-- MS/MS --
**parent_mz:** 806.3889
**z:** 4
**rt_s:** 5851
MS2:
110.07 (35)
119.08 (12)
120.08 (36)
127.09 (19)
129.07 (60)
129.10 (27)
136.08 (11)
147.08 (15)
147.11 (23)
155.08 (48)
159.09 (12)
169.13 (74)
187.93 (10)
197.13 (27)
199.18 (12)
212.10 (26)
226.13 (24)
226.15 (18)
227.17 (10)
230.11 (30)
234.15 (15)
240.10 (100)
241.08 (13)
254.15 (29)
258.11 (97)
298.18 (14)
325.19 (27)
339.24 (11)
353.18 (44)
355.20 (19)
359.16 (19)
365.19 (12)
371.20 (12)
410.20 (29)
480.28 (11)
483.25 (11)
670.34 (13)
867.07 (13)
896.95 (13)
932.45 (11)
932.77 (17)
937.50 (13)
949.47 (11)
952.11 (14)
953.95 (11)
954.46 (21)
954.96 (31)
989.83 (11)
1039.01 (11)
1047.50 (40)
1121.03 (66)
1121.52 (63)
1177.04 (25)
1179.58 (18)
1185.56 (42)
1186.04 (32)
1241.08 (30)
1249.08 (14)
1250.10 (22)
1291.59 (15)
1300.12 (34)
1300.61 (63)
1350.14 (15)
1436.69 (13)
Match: EQLGPVTQEFWDNLEKETEGLRQ[Deamidated]EMSK (highly likely)
Formula: C139H216N36O50S; Precursor error: +2.4 ppm; Intensity explained: 64%; Neutral mass: 3221.526 Da; Order taken from the database: E1-Q2, L3-G4, P5-V6, T7-Q8, N13-E15, K16-E17, T18-E19, G20-E24
Peaks accounted for:
imm F	120.08
GP-CO internal	127.09
y(1)-H2O	129.10
y(1)	147.11
GP internal	155.08
imm W	159.09
PV-CO internal	169.13
PV internal	197.13
a(2)	230.11
y(2)	234.15
b(2)-H2O	240.10
b(2)-NH3	241.08
GPV internal	254.15
b(2)	258.11
PVT internal	298.18
b(3)-H2O	353.18
GPVT internal	355.20
TQE internal	359.16
y(3)	365.19
b(4)-H2O	410.20
y(21)³⁺	867.07
y(15)²⁺	896.95
y(23)³⁺	932.45
y(8)	949.47
y(16)²⁺	954.46
y(16)²⁺ M+1	954.96
y(17)²⁺	1047.50
y(18)²⁺	1121.03
y(19)-NH3²⁺	1177.04
y(10)	1179.58
y(19)²⁺	1185.56
y(20)-NH3²⁺	1241.08
y(11)-NH3	1291.59
y(21)²⁺	1300.12
y(12)	1436.69

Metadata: Source organism: Homo sapiens. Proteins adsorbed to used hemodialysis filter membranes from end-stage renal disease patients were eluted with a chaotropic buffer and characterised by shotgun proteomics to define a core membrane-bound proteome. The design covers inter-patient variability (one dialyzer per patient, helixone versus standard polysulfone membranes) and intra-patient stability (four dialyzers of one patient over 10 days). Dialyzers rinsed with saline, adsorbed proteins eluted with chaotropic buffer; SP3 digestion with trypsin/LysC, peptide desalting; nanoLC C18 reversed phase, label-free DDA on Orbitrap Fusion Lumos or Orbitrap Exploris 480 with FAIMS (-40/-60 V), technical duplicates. Sample conditions: material: hemodialysis membrane eluate; clinical group: end stage renal disease; treatment: hemodialysis; extract: chaotropic buffer elution; time: day 9; method: Orbitrap Exploris 480 with FAIMS. The protein sample was treated with trypsin for digestion. The fragmentation method was HCD.